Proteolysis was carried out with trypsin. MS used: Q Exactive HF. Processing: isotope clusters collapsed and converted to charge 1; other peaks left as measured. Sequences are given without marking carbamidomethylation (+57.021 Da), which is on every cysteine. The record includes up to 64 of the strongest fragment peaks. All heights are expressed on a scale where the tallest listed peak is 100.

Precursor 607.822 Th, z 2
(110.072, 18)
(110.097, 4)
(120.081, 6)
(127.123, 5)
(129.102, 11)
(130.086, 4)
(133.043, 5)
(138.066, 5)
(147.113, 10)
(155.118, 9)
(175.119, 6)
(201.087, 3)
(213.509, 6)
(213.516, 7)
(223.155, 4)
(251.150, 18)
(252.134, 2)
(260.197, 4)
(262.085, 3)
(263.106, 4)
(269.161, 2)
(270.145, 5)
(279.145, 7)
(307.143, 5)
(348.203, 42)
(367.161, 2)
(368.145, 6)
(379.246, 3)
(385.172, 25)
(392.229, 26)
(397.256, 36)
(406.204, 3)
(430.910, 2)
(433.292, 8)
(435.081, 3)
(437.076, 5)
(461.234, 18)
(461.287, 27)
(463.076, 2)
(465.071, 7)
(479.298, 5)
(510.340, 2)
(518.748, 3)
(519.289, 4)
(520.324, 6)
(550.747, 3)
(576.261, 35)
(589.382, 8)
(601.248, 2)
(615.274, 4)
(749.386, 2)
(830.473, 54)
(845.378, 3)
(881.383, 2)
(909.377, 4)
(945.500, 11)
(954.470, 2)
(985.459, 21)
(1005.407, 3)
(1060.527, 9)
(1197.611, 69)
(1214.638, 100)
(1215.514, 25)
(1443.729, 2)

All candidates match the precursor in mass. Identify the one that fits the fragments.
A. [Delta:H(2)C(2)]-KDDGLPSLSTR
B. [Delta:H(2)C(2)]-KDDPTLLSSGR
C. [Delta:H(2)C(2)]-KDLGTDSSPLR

Candidate B, [Delta:H(2)C(2)]-KDDPTLLSSGR.

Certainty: fairly confident
What each peak is: 175.119 y1, 406.204 y4, 519.289 y5, 830.473 y8, 945.500 y9, 1060.527 y10, 155.118 b1, 270.145 b2, 385.172 b3, 252.134 b2-18, 367.161 b3-18, 368.145 b3-17, 127.123 a1, 1214.638 parent